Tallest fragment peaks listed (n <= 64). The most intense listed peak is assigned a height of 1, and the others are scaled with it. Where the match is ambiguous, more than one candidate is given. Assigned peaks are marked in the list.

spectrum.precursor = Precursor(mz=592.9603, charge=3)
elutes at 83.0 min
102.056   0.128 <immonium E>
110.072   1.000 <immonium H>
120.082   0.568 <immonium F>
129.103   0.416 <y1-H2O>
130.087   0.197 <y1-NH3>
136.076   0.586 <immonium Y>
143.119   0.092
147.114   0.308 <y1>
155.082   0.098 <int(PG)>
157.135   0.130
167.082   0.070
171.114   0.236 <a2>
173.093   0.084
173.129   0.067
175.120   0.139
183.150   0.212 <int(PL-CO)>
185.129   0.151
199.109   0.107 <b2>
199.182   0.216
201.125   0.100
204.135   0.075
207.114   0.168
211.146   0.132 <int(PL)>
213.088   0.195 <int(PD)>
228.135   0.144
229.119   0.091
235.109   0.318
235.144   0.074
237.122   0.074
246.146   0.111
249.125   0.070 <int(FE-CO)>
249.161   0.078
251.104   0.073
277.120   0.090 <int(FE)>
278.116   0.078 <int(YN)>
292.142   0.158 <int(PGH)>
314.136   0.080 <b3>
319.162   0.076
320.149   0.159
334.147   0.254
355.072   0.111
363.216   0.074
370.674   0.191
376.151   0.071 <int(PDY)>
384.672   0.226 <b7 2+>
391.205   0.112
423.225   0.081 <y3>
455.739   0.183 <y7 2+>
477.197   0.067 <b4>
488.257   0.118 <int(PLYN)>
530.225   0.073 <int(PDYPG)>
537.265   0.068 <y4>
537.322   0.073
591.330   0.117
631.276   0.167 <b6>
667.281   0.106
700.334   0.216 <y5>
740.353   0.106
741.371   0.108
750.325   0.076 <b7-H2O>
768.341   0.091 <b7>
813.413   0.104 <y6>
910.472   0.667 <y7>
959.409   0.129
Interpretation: TPDYPGHVPLYNFEK [0.99]
Molecular formula: C84H117N19O24
Mass error: +4.0 ppm
Share of listed intensity explained: 64%
Bond coverage: 11 of 14
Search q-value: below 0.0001
Protein: Ubiquinone biosynthesis protein COQ4, mitochondrial (COQ4, Q5AI44)
Taxon: Candida albicans
Residues whose order the peaks leave open: T1-P2, P5-G6, F13-E14

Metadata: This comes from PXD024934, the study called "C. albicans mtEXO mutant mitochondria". The sample was prepared from Candida albicans. Proteolysis was carried out with trypsin. Setup: LTQ Orbitrap Elite, HCD.